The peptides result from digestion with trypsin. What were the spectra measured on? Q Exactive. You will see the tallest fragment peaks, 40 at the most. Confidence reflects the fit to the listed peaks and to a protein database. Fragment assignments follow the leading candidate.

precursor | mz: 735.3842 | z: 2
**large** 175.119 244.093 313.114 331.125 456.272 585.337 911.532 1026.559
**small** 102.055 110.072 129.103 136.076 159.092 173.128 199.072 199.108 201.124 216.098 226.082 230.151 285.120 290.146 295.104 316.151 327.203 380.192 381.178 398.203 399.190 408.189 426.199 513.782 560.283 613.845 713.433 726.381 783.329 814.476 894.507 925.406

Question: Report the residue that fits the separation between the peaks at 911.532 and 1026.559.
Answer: The step is 115.027; aspartate (D) has residue mass 115.027 and matches it.

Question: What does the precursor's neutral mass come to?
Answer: Computed: 1468.754 Da. Method: (m/z − 1.00728) × 2.

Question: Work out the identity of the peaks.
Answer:
102.055 → a1
173.128 → int SI-CO
175.119 → y1
199.108 → int PT
201.124 → int SI
216.098 → a2
226.082 → b2-H2O
230.151 → int TK
244.093 → b2
313.114 → b3-H2O
316.151 → int SID
327.203 → int PTK
331.125 → b3
426.199 → b4-H2O
456.272 → y8^2+
513.782 → y9^2+
585.337 → y5
613.845 → y11^2+
713.433 → y6
726.381 → precursor-H2O^2+
814.476 → y7
894.507 → y8-NH3
911.532 → y8
1026.559 → y9

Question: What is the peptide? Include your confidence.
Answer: ENSIDPTKPLAER
Conf.: 0.99

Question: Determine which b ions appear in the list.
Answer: b2 and b3.

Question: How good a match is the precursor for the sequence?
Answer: Theoretical m/z = 735.3834, thus error = +1.1 ppm.

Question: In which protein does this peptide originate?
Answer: Nucleoside-triphosphatase 1 (NTP3, Q27893), residues 415 to 427; the same sequence is also encoded elsewhere (other genes: 3).

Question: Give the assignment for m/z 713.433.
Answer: m/z 713.433 is identified as y6, representing the last 6 residues (KPLAER), charge 1+.